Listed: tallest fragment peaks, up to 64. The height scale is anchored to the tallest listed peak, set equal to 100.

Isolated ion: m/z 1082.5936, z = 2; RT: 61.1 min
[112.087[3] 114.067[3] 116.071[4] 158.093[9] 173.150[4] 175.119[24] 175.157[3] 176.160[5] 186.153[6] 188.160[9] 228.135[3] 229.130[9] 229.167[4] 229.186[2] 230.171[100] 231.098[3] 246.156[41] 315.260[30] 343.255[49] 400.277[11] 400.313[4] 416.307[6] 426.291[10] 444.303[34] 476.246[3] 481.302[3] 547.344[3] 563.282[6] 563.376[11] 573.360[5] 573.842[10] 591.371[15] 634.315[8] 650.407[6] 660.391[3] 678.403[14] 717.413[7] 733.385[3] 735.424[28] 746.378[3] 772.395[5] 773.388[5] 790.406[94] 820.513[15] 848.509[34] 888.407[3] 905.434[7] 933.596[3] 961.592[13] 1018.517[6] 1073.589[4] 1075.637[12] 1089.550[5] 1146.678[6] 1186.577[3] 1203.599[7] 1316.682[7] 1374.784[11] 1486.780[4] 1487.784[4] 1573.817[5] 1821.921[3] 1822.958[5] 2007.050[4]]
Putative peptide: (+229.16)-LTFSGLLNALDGVASTEAR [99%]
PTMs: a TMT 6/10/11-plex tag on the N-terminus; Formula: C92[13C]4H159N24[15N]O31; Calculated mass: 2163.1738 Da; Precursor mass error: -0.5 ppm; Share of listed intensity explained: 89%; Backbone bonds with an ion: 17 of 18; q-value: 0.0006; Organism: Mus musculus; Residues whose order the peaks leave open: T16-E17
What each peak is: 175.12 is y1, 246.16 is y2, 476.25 is y4, 563.28 is y5, 634.32 is y6, 733.39 is y7, 790.41 is y8, 905.43 is y9, 1018.52 is y10, 1089.55 is y11, 1203.60 is y12, 1316.68 is y13, 1486.78 is y15, 1573.82 is y16, 1821.92 is y18, 343.26 is b1, 444.30 is b2, 591.37 is b3, 678.40 is b4, 735.42 is b5, 848.51 is b6, 961.59 is b7, 1075.64 is b8, 1146.68 is b9, 1374.78 is b11, 158.09 is y1-NH3, 229.13 is y2-NH3, 772.40 is y8-H2O, 888.41 is y9-NH3, 1186.58 is y12-NH3, 426.29 is b2-H2O, 573.36 is b3-H2O, 660.39 is b4-H2O, 717.41 is b5-H2O, 315.26 is a1, 416.31 is a2, 563.38 is a3, 650.41 is a4, 820.51 is a6, 933.60 is a7, 1073.59 is prec-H2O(2+), 228.14 is internal LN, 231.10 is internal TE, 112.09 is immonium R-NH3, 230.17 is whole tag, 1487.78 is y15 M+1

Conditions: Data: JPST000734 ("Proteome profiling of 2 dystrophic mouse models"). The sample comes from Mus musculus. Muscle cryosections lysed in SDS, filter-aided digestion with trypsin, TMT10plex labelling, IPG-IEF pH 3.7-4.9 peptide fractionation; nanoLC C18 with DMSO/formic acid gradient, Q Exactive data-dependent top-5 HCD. Sample details: strain: C57BL/6 background; material: tibialis anterior muscle; health: mixed: healthy and Duchenne muscular dystrophy models; time: 16 weeks of age; multiplexed genotypes: wild type, mdx, mdx52 (3 mice each); fraction: IEF fraction 37. The protease used was trypsin. MS2 spectra: HCD, acquired on Q Exactive.